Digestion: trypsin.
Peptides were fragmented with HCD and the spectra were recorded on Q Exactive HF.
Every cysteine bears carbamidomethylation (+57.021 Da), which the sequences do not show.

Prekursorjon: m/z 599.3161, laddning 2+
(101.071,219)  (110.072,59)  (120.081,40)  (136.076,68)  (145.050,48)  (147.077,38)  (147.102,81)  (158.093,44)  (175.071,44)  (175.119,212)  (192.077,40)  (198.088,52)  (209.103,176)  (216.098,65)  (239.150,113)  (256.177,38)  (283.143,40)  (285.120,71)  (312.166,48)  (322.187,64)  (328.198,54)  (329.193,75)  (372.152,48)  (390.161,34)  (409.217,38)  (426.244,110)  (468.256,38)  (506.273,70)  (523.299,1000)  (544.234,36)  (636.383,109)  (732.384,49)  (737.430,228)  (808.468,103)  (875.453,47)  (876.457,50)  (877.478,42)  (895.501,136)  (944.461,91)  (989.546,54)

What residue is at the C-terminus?
Arginine, i.e. R.

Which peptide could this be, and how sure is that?
SSQSATLPPPGR
How sure: very strong

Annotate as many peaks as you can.
| m/z | ion |
|---|---|
| 101.071 | Imm-Q |
| 147.077 | a2 |
| 158.093 | y1-NH3 |
| 175.071 | b2 |
| 175.119 | y1 |
| 198.088 | internal-SQ-H2O |
| 216.098 | internal-SQ |
| 285.120 | b3-H2O |
| 312.166 | y3-NH3 |
| 329.193 | y3 |
| 372.152 | b4-H2O |
| 390.161 | b4 |
| 409.217 | y4-NH3 |
| 426.244 | y4 |
| 506.273 | y5-NH3 |
| 523.299 | y5 |
| 544.234 | b6-H2O |
| 636.383 | y6 |
| 737.430 | y7 |
| 808.468 | y8 |
| 895.501 | y9 |

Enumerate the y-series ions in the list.
y1, y3, y4, y5, y6, y7, y8 and y9.